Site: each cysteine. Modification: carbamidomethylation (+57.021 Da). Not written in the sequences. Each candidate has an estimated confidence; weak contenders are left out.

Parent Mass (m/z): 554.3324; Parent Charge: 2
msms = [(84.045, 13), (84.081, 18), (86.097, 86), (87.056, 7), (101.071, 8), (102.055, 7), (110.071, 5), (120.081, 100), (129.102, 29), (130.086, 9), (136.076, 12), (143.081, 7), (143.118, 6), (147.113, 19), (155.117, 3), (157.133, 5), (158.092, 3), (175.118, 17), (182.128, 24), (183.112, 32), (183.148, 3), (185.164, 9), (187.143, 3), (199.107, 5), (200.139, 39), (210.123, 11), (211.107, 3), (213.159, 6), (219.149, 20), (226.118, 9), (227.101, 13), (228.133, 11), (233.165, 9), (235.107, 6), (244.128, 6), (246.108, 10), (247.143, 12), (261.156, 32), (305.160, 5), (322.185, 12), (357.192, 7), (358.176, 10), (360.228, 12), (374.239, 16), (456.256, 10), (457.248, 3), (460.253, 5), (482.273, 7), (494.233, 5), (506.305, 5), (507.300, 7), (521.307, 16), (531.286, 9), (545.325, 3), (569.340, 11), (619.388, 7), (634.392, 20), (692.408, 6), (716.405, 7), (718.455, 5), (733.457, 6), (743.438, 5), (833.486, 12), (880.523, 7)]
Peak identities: [(147.113, "y1"), (261.156, "y2"), (374.239, "y3"), (521.307, "y4"), (634.392, "y5"), (733.457, "y6"), (880.523, "y7"), (228.133, "b2"), (129.102, "y1-18"), (130.086, "y1-17"), (244.128, "y2-17"), (210.123, "b2-18"), (211.107, "b2-17"), (357.192, "b3-18"), (358.176, "b3-17"), (456.256, "b4-18"), (457.248, "b4-17"), (569.340, "b5-18"), (716.405, "b6-18"), (101.071, "a1"), (200.139, "a2"), (545.325, "p-18(2+)"), (185.164, "internal VL-28"), (213.159, "internal VL"), (219.149, "internal VF-28"), (247.143, "internal VF"), (360.228, "internal FVL"), (84.045, "Imm-Q-17"), (84.081, "Imm-K-17"), (86.097, "Imm-L/I"), (87.056, "Imm-N"), (120.081, "Imm-F")]
Putative IDs: {"QVFVLFLNK": 0.99}
Modifications: none | Chemical formula: C55H86N12O12 | Theoretical neutral mass: 1106.6488 Da | Precursor error: +1.3 ppm | Backbone bonds with an ion: 7 of 8 | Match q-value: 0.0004 | From protein: Farnesyl diphosphate synthase (PTTT1_LOCUS30652, A0A8J9T6G4) | Order not fixed by the main ion series: Q1-V2

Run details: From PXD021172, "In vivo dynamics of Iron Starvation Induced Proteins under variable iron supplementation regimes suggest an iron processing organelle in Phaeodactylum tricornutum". Source species: Phaeodactylum tricornutum. Recorded for this sample: material: cells. The digest was prepared with trypsin. Data were collected on Q Exactive Plus.